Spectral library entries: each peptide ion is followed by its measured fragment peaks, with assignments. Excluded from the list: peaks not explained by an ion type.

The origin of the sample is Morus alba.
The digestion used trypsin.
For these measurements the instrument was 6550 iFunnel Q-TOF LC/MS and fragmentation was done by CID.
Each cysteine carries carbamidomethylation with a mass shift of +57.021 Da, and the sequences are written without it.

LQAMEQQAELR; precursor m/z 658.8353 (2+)
86.095=42 [Imm-L/I]
175.115=14 [y1]
214.155=18 [a2]
225.124=21 [b2-NH3]
242.148=100 [b2]
258.108=11 [int. EQ]
288.201=7 [y2]
313.186=21 [b3]
444.222=15 [b4]
488.276=16 [y4]
538.260=6 [y9 2+]
573.268=5 [b5]
593.283=20 [y10-H2O 2+]
602.296=28 [y10 2+]
616.342=11 [y5]
649.827=6 [prec-H2O 2+]
744.395=20 [y6]
829.375=6 [b7]
873.435=16 [y7]
882.404=6 [b8-H2O]
1004.473=21 [y8]
1075.515=43 [y9]
1076.513=48 [y9 13C]
Conf.: very strong